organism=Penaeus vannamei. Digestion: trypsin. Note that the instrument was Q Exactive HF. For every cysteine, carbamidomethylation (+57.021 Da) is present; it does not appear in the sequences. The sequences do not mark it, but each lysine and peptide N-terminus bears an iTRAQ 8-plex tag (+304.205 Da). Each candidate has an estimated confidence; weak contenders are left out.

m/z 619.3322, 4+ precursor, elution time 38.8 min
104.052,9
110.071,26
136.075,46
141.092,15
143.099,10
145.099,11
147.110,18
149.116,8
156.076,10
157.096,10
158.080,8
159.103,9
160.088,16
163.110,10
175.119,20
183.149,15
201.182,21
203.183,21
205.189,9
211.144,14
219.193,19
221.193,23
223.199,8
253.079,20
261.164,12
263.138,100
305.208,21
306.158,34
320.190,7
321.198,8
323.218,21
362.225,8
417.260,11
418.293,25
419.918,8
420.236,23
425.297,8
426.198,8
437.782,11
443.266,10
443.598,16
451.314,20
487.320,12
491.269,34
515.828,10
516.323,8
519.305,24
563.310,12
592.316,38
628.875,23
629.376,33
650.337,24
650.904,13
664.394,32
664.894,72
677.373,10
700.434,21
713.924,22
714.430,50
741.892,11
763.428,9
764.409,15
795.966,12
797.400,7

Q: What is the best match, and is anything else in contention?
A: DVMLTQEDIYEPEKR
Posterior probability: 99%
Also possible: none

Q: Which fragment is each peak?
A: 175.119 (y1); 417.260 (y4(2+)); 563.310 (y6(2+)); 677.373 (y8(2+)); 741.892 (y9(2+)); 420.236 (b1); 519.305 (b2); 650.337 (b3); 763.428 (b4); 797.400 (y10-NH3(2+)); 104.052 (imm(M)); 136.075 (imm(Y)); 305.208 (whole tag)